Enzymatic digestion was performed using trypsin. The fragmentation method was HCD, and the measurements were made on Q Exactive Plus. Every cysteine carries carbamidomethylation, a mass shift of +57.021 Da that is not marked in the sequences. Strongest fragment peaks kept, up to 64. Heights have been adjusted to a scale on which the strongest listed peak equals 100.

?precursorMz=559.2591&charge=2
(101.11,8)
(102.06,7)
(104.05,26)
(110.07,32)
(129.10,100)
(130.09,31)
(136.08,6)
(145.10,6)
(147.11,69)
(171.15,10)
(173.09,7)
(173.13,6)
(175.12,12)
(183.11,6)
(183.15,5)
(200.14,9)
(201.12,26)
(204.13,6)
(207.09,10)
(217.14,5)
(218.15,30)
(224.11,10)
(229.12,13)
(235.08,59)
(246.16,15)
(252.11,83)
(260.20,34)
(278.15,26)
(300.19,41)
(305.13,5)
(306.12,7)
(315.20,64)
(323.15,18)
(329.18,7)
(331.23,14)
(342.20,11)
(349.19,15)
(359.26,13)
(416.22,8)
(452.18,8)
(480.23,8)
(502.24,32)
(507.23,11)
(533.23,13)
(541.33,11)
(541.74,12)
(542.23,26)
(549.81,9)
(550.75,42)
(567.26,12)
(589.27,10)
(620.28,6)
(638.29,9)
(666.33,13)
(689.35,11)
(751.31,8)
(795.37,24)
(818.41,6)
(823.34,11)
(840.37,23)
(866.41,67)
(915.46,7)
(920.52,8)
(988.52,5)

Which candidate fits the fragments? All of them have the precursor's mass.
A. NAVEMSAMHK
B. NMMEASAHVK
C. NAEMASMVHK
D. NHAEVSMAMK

Candidate D: NHAEVSMAMK. b and y ions matched in the spectrum: 2 for A, 2 for B, 2 for C and 14 for D.

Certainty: 99%
Assignments: 147.11 [y1 +K], 278.15 [y2 +M], 349.19 [y3 +A], 480.23 [y4 +M], 567.26 [y5 +S], 666.33 [y6 +V], 795.37 [y7 +E], 866.41 [y8 +A], 502.24 [y9(2+) +H], 252.11 [b2 +NH], 323.15 [b3 +A], 452.18 [b4 +E], 638.29 [b6 +VS], 840.37 [b8 +MA], 129.10 [y1-18], 130.09 [y1-17], 235.08 [b2-17], 305.13 [b3-18], 306.12 [b3-17], 620.28 [b6-18], 751.31 [b7-18], 823.34 [b8-17], 224.11 [a2], 550.75 [precursor-17(2+)], 201.12 [int(EV-28)], 229.12 [int(EV)], 101.11 [imm K], 102.06 [imm E], 104.05 [imm M], 110.07 [imm H]